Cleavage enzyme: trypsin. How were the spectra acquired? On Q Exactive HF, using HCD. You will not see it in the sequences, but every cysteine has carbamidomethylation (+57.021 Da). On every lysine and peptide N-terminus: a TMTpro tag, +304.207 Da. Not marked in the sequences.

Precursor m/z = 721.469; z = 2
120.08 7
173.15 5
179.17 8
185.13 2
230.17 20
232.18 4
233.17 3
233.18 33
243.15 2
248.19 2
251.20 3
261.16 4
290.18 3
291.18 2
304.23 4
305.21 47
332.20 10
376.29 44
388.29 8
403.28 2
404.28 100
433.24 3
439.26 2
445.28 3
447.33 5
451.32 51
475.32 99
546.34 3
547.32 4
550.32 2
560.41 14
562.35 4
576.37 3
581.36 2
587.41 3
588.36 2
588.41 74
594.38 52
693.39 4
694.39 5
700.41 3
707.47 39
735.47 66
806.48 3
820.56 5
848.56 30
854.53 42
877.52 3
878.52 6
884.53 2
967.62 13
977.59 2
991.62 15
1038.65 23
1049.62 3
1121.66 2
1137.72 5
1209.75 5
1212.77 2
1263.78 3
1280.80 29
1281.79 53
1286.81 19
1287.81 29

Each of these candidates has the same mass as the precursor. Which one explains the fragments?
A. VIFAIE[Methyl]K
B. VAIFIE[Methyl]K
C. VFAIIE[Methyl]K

B, VAIFIE[Methyl]K.

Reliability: high
Matched peaks:
imm F 120.08
internal AI 185.13
internal IF-CO 233.17
internal IF 261.16
tag ion 305.21
internal AIF 332.20
a1 376.29
b1 404.28
internal AIFI 445.28
a2 447.33
y1 451.32
b2 475.32
a3 560.41
y2-H2O 576.37
b3 588.41
y2 594.38
y3 707.47
b4 735.47
a5 820.56
b5 848.56
y4 854.53
y5 967.62
b6 991.62
y6 1038.65